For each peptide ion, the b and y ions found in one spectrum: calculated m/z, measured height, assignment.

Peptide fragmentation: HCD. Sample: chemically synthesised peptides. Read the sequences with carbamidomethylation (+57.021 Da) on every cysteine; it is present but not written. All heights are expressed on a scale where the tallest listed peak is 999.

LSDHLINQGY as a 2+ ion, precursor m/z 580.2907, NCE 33
182.081	989	y1+
201.123	50	b2+
239.103	599	y2+
340.192	10	b6++
367.161	70	y3+
397.214	160	b7++
453.209	579	b4+
461.243	80	b8++
481.204	40	y4+
489.754	50	b9++
566.293	999	b5+
594.288	20	y5+
679.377	480	b6+
793.420	290	b7+
921.479	120	b8+
978.500	100	b9+
1046.490	10	y9+

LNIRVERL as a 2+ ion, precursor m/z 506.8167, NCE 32
132.102	20	y1+
228.134	50	b2+
288.203	30	y2+
441.269	50	b7++
450.275	999	y7++
497.319	10	b4+
516.314	40	y4+
725.430	40	b6+

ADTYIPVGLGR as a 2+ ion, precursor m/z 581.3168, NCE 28
187.071	20	b2+
232.140	20	y2+
288.119	90	b3+
299.687	30	y6++
356.229	10	y7++
402.246	30	y4+
451.182	110	b4+
501.314	10	y5+
564.266	60	b5+
598.367	999	y6+
711.451	140	y7+
874.515	60	y8+
975.562	20	y9+